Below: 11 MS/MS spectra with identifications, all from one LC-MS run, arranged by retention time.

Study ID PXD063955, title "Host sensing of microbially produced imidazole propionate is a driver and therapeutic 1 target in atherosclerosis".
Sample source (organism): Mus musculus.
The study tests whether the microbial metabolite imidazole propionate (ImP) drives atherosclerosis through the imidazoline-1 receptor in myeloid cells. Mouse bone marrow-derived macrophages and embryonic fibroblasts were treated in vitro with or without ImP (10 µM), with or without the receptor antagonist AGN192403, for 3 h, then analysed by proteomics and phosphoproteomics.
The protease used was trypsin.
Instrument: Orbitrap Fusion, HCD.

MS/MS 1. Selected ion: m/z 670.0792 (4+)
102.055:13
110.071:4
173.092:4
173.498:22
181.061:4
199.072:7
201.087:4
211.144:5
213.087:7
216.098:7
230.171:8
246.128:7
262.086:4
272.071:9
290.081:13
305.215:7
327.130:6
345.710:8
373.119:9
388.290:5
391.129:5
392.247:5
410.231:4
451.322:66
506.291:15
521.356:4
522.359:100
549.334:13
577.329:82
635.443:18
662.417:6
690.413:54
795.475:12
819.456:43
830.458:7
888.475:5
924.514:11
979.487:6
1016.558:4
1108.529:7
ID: [TMTpro]-SGGAIEC[Carbamidomethyl]ETAENTEEC[Carbamidomethyl]IAK[TMTpro]
Estimated confidence: 0.99
Explained peaks: 102.055 imm. E, 173.092 int(TA), 201.087 int(AE), 216.098 int(NT), 262.086 int(EC[Carbamidomethyl]-CO), 272.071 int(EC[Carbamidomethyl]-H2O), 290.081 int(EC[Carbamidomethyl]), 305.215 tag ion, 373.119 int(C[Carbamidomethyl]ET-H2O), 391.129 int(C[Carbamidomethyl]ET), 392.247 b1, 451.322 y1, 506.291 b3, 522.359 y2, 549.334 a4, 577.329 b4, 635.443 y3, 662.417 a5, 690.413 b5, 795.475 y4, 819.456 b6, 924.514 y5, 979.487 b7, 1108.529 b8

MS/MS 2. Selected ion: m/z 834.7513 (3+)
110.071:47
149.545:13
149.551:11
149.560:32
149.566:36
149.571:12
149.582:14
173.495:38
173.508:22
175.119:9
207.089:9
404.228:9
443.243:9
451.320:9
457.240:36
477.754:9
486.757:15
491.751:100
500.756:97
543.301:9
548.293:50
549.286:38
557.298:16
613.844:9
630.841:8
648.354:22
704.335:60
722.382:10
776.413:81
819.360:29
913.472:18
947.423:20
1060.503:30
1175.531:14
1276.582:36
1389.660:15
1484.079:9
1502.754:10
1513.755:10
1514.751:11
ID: [TMTpro]-EDVQHSIITDLQN[Deamidated]GNEQTR
Estimated confidence: 0.99
Explained peaks: 110.071 imm. H, 175.119 y1, 404.228 y3, 457.240 b5++, 491.751 b6-H2O++, 500.756 b6++, 548.293 b7-H2O++, 549.286 b2, 557.298 b7++, 613.844 b8++, 648.354 b3, 704.335 y6, 776.413 b4, 819.360 y7, 913.472 b5, 947.423 y8, 1060.503 y9, 1175.531 y10, 1276.582 y11, 1389.660 y12, 1502.754 y13

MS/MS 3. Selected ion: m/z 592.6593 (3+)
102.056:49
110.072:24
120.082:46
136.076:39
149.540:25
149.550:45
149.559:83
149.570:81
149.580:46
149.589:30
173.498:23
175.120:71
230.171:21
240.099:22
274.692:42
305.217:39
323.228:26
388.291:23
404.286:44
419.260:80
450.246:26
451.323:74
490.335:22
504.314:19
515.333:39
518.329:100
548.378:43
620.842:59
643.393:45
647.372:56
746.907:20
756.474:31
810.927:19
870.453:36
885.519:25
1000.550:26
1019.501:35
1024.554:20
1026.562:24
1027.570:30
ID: [TMTpro]-NVEQDELQQVIR picked at isotope +1
Estimated confidence: 0.99
Explained peaks: 102.056 imm. E, 175.120 y1, 305.217 tag ion, 419.260 b1, 490.335 a2, 515.333 y4, 518.329 b2, 643.393 y5, 647.372 b3, 756.474 y6, 885.519 y7, 1000.550 y8, 1019.501 b6

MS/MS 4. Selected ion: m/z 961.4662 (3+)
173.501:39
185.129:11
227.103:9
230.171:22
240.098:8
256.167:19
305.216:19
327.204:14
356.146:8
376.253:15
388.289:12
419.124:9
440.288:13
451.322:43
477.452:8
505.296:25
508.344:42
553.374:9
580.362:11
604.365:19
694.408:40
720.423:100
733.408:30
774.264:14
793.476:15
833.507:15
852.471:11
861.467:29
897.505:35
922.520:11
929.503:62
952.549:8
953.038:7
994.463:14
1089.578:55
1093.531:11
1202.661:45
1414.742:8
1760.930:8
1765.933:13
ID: LAALALASSENSSTPEEC[Carbamidomethyl]EEVNEK[TMTpro]
Estimated confidence: 0.90
Explained peaks: 185.129 b2, 256.167 b3, 305.216 tag ion, 440.288 b5, 451.322 y1, 553.374 b6, 580.362 y2, 694.408 y3, 793.476 y4, 922.520 y5

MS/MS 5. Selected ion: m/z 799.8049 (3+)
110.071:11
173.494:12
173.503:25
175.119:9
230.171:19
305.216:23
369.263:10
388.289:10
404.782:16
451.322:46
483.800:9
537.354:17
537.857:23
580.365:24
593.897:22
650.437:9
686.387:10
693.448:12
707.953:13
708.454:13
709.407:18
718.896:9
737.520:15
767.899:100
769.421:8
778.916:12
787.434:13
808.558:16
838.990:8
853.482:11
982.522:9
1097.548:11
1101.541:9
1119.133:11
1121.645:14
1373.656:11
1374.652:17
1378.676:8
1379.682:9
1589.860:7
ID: [TMTpro]-K[TMTpro]APPALIDEC[Carbamidomethyl]IEK[TMTpro] picked at isotope +1
Estimated confidence: 0.99
Explained peaks: 305.216 tag ion, 369.263 b1++, 404.782 b2++, 451.322 y1, 537.354 b5++, 537.857 b5++ isotope, 580.365 y2, 593.897 b6++, 650.437 b7++, 693.448 y3, 707.953 b8++, 708.454 b8++ isotope, 737.520 b1, 808.558 b2, 853.482 y4, 982.522 y5, 1097.548 y6

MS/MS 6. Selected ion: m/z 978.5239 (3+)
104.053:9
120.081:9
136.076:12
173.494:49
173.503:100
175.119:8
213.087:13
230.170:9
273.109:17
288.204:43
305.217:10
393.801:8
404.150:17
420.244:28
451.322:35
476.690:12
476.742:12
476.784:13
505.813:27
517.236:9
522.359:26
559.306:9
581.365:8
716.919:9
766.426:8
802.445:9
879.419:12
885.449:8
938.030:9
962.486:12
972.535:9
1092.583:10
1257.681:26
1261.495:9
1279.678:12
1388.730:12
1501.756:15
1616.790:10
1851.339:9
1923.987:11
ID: [TMTpro]-N[Deamidated]GTK[TMTpro]PPLDEDVNLETIANDLR
Estimated confidence: 0.90
Explained peaks: 175.119 y1, 288.204 y2, 305.217 tag ion, 420.244 b1, 505.813 b4++, 716.919 b8++, 802.445 y7, 962.486 y17++, 972.535 p-H2O+++, 1257.681 y11, 1501.756 y13, 1616.790 y14, 1923.987 y17

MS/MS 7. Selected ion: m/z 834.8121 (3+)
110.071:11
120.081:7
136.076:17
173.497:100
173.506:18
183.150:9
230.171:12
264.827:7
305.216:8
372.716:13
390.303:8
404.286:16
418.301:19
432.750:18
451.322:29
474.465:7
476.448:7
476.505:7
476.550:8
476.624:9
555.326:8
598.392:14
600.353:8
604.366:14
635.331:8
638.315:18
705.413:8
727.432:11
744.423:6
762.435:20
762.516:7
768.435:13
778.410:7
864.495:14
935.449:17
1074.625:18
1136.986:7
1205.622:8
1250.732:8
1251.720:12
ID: [TMTpro]-VAETGPLNLIDPIHEFK[TMTpro] picked at isotope +1
Estimated confidence: 0.98
Explained peaks: 110.071 imm. H, 120.081 imm. F, 305.216 tag ion, 404.286 b1, 432.750 y4++, 451.322 y1, 598.392 y2, 604.366 b3, 705.413 b4, 727.432 y3, 744.423 b5-H2O, 762.435 b5, 864.495 y4, 1074.625 y6

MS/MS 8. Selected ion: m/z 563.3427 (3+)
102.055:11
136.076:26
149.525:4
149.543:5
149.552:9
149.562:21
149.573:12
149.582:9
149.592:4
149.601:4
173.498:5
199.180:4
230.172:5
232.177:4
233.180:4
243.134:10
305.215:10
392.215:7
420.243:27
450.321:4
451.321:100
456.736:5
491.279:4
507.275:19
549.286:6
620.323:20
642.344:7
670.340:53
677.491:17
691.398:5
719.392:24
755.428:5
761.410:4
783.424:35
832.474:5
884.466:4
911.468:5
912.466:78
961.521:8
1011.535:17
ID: [TMTpro]-N[Deamidated]SYLEVLLK[TMTpro]
Estimated confidence: 0.99
Explained peaks: 102.055 imm. E, 136.076 imm. Y, 243.134 int(LE), 305.215 tag ion, 420.243 b1, 451.321 y1, 507.275 b2, 642.344 a3, 670.340 b3, 677.491 y3, 755.428 a4, 783.424 b4, 884.466 a5, 912.466 b5, 1011.535 b6

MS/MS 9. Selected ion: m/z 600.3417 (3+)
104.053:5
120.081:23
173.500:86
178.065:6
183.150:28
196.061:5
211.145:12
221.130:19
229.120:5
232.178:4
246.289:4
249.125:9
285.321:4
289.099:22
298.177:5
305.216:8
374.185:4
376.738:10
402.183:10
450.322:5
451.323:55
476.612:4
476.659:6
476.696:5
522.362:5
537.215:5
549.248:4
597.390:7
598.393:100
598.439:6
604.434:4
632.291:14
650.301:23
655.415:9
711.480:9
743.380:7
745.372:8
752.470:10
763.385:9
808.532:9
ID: TFC[Carbamidomethyl]QLILDPIFK[TMTpro]
Estimated confidence: 0.99
Explained peaks: 120.081 imm. F, 183.150 int(PI-CO), 211.145 int(PI), 221.130 a2, 229.120 int(LD), 249.125 b2, 289.099 int(C[Carbamidomethyl]Q), 305.216 tag ion, 402.183 int(C[Carbamidomethyl]QL), 451.323 y1, 537.215 b4, 598.393 y2, 632.291 b5-H2O, 650.301 b5, 711.480 y3, 745.372 b6-H2O, 763.385 b6, 808.532 y4

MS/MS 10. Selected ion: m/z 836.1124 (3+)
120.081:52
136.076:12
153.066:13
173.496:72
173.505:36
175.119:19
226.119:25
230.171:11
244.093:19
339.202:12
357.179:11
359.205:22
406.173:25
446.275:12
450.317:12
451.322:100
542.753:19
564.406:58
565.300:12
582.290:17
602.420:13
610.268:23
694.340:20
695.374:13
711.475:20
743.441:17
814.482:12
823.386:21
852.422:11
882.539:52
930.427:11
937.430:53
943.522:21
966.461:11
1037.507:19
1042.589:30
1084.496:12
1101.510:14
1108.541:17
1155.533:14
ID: VNESSLNWPQLENIGNFIK[TMTpro]
Estimated confidence: 0.90
Explained peaks: 120.081 imm. F, 339.202 int(PQL), 357.179 int(LEN), 451.322 y1, 564.406 y2, 582.290 int(PQLEN), 695.374 int(PQLENI), 711.475 y3, 882.539 y5, 930.427 b8

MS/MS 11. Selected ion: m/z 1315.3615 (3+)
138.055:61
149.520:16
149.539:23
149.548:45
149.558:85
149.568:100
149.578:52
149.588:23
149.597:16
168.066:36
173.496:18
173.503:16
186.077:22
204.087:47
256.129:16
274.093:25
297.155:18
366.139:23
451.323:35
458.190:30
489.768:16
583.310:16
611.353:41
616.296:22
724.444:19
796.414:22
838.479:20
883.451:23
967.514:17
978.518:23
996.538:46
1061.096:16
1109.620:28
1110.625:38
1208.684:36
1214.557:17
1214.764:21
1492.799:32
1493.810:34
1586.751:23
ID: [TMTpro]-DYVNSLLVQGGVGSLPGTSDSVPTLDVENIC[Carbamidomethyl]K[TMTpro] picked at isotope +2
Estimated confidence: 0.85
Explained peaks: 256.129 int(PGT), 451.323 y1, 458.190 int(DVEN), 583.310 b2, 611.353 y2, 724.444 y3, 796.414 b4, 838.479 y4, 883.451 b5, 967.514 y5, 978.518 b6-H2O, 996.538 b6, 1109.620 b7, 1110.625 b7 isotope, 1208.684 b8, 1492.799 y10, 1493.810 y10 isotope